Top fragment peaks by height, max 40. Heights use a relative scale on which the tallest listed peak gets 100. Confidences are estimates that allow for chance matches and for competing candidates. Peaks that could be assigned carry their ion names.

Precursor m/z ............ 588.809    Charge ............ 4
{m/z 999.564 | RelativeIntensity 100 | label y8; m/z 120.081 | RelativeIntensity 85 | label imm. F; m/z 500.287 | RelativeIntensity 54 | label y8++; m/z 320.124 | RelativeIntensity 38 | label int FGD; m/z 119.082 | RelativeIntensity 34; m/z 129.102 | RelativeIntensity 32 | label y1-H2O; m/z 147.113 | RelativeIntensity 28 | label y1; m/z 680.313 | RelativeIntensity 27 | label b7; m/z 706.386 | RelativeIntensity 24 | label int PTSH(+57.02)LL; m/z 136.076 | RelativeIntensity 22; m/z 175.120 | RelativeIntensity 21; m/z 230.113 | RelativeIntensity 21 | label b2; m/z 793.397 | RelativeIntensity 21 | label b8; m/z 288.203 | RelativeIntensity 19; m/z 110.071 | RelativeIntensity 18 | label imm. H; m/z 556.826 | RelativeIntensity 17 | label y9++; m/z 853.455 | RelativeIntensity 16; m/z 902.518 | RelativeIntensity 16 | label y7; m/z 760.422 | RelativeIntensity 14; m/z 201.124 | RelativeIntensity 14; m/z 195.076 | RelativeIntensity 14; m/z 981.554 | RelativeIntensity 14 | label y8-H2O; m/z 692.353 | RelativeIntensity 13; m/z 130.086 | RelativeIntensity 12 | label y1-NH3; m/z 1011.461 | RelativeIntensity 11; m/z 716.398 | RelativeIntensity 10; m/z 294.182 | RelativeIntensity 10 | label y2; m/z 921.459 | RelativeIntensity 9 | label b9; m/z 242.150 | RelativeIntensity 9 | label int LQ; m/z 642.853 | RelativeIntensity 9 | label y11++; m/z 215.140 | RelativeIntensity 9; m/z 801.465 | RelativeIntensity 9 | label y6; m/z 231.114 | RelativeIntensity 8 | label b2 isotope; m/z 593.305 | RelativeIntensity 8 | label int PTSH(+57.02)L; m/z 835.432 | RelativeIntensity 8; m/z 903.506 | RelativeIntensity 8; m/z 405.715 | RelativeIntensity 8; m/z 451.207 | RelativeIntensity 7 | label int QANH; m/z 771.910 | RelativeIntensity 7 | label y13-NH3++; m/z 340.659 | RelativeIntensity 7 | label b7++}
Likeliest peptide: TQANHGALQFGDIPTSH(+57.02)LLFK
Assignment confidence: leaning

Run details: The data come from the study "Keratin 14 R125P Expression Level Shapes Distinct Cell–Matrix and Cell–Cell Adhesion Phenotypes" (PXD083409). Organism of origin: Homo sapiens. Conditions of this sample: material: integrin adhesion complexes from keratinocytes; time: 72 h culture; extract: DTBP-crosslinked integrin adhesion complex isolation, in-gel trypsin digestion. The protease used was trypsin. Instrument | Q Exactive HF.